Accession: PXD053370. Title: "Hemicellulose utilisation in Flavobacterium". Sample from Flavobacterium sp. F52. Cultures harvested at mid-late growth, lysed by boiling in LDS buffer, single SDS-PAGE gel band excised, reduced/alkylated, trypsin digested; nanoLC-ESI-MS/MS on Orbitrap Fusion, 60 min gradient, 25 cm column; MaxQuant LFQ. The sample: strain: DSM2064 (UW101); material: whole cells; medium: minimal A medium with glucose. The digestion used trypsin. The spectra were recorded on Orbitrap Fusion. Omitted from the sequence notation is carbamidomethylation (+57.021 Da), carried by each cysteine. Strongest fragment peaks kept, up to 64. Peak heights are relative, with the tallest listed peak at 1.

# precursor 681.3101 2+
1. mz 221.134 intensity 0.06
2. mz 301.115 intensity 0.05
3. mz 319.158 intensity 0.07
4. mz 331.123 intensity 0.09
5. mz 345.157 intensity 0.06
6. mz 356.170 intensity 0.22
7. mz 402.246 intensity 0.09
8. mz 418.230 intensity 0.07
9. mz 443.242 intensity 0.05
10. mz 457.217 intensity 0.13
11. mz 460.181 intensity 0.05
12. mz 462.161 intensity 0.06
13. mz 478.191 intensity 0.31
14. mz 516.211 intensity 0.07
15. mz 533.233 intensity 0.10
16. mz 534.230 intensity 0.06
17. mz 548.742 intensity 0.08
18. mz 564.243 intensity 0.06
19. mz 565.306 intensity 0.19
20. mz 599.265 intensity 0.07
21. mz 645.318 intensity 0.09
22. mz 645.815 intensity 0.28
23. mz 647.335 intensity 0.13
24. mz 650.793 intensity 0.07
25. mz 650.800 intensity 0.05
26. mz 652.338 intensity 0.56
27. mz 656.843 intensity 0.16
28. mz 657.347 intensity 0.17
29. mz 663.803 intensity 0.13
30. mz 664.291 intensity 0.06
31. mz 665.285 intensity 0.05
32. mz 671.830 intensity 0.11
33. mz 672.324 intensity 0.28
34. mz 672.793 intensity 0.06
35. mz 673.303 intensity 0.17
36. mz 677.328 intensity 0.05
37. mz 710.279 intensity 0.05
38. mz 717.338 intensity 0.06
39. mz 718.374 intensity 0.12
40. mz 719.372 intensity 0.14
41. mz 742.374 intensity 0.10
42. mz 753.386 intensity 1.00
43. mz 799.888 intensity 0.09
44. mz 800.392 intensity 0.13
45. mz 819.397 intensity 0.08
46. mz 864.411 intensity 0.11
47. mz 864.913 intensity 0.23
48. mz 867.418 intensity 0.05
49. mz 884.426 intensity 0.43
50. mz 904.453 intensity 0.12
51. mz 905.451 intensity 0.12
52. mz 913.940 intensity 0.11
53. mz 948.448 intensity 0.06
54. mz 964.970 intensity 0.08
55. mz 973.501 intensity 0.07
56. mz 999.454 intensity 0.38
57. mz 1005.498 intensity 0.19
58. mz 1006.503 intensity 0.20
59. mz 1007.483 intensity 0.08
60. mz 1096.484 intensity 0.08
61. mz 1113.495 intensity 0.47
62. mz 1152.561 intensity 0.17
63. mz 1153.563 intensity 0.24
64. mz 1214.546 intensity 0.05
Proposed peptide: FTNDMTSYNLR
Probability correct: 0.50
Lower-ranked matches: FTNDMTSYNIR, 0.50
Assigned peaks (first sequence):
1. mz 221.134 intensity 0.06 (unassigned)
2. mz 301.115 intensity 0.05 (unassigned)
3. mz 319.158 intensity 0.07 (unassigned)
4. mz 331.123 intensity 0.09 (internal-TND)
5. mz 345.157 intensity 0.06 (b3-H2O)
6. mz 356.170 intensity 0.22 (unassigned)
7. mz 402.246 intensity 0.09 (y3)
8. mz 418.230 intensity 0.07 (unassigned)
9. mz 443.242 intensity 0.05 (unassigned)
10. mz 457.217 intensity 0.13 (unassigned)
11. mz 460.181 intensity 0.05 (b4-H2O)
12. mz 462.161 intensity 0.06 (internal-TNDM)
13. mz 478.191 intensity 0.31 (b4)
14. mz 516.211 intensity 0.07 (unassigned)
15. mz 533.233 intensity 0.10 (unassigned)
16. mz 534.230 intensity 0.06 (unassigned)
17. mz 548.742 intensity 0.08 (y9-NH3^2+)
18. mz 564.243 intensity 0.06 (unassigned)
19. mz 565.306 intensity 0.19 (y4)
20. mz 599.265 intensity 0.07 (y10-NH3^2+)
21. mz 645.318 intensity 0.09 (unassigned)
22. mz 645.815 intensity 0.28 (unassigned)
23. mz 647.335 intensity 0.13 (unassigned)
24. mz 650.793 intensity 0.07 (unassigned)
25. mz 650.800 intensity 0.05 (unassigned)
26. mz 652.338 intensity 0.56 (y5)
27. mz 656.843 intensity 0.16 (unassigned)
28. mz 657.347 intensity 0.17 (unassigned)
29. mz 663.803 intensity 0.13 (unassigned)
30. mz 664.291 intensity 0.06 (unassigned)
31. mz 665.285 intensity 0.05 (unassigned)
32. mz 671.830 intensity 0.11 (unassigned)
33. mz 672.324 intensity 0.28 (unassigned)
34. mz 672.793 intensity 0.06 (precursor-NH3^2+)
35. mz 673.303 intensity 0.17 (unassigned)
36. mz 677.328 intensity 0.05 (unassigned)
37. mz 710.279 intensity 0.05 (b6)
38. mz 717.338 intensity 0.06 (unassigned)
39. mz 718.374 intensity 0.12 (unassigned)
40. mz 719.372 intensity 0.14 (unassigned)
41. mz 742.374 intensity 0.10 (unassigned)
42. mz 753.386 intensity 1.00 (y6)
43. mz 799.888 intensity 0.09 (unassigned)
44. mz 800.392 intensity 0.13 (unassigned)
45. mz 819.397 intensity 0.08 (unassigned)
46. mz 864.411 intensity 0.11 (unassigned)
47. mz 864.913 intensity 0.23 (unassigned)
48. mz 867.418 intensity 0.05 (unassigned)
49. mz 884.426 intensity 0.43 (y7)
50. mz 904.453 intensity 0.12 (unassigned)
51. mz 905.451 intensity 0.12 (unassigned)
52. mz 913.940 intensity 0.11 (unassigned)
53. mz 948.448 intensity 0.06 (unassigned)
54. mz 964.970 intensity 0.08 (unassigned)
55. mz 973.501 intensity 0.07 (unassigned)
56. mz 999.454 intensity 0.38 (y8)
57. mz 1005.498 intensity 0.19 (unassigned)
58. mz 1006.503 intensity 0.20 (unassigned)
59. mz 1007.483 intensity 0.08 (unassigned)
60. mz 1096.484 intensity 0.08 (unassigned)
61. mz 1113.495 intensity 0.47 (y9)
62. mz 1152.561 intensity 0.17 (unassigned)
63. mz 1153.563 intensity 0.24 (unassigned)
64. mz 1214.546 intensity 0.05 (y10)
Likely co-fragmented peptide: AHFTWATQVGDK (2+), giving y3 319.158, b3 356.170, y4 418.230, b4 457.217, y6 647.335, y7 718.374, y8 904.453, y9 1005.498, y10 1152.561